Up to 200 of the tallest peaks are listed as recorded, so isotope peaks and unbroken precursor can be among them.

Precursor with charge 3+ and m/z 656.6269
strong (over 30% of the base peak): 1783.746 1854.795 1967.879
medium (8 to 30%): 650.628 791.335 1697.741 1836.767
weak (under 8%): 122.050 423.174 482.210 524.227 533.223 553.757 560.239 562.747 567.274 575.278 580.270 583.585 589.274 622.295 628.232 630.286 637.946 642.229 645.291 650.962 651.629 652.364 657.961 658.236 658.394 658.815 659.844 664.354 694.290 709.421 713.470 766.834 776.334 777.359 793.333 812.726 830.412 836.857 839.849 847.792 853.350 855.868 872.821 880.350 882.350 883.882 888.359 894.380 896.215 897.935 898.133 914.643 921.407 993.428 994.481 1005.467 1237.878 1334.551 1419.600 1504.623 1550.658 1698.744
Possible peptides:
#1 IASFEYDHTLPEDSTDK | 0.90
Modified residues: none | Chemical formula: C86H126N20O33 | Calculated mass: 1966.8796 Da | Error: -10.5 ppm | From protein: Methyltransferase domain-containing protein (PDIGIT_LOCUS12549, A0A9W4UNT0) | Position in protein: 175-191 | Precursor neutral mass: 1966.859 Da
Marked peaks: 482.21 b8²⁺; 580.27 b10-H2O²⁺; 589.27 b10²⁺; 650.63 precursor-H2O³⁺; 650.96 precursor-H2O³⁺ 13C; 694.29 y6; 791.34 y7; 839.85 y14-H2O²⁺; 1005.47 y9; 1783.75 y15; 1836.77 y16-H2O; 1854.80 y16; 1967.88 precursor

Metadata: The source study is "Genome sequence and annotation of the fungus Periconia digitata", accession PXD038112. Origin (species): Periconia digitata. Recorded for this sample: strain: Y3 (CNCM I-4278); material: mycelium. The digest was prepared with trypsin. Measurements were performed with timsTOF Pro as the instrument.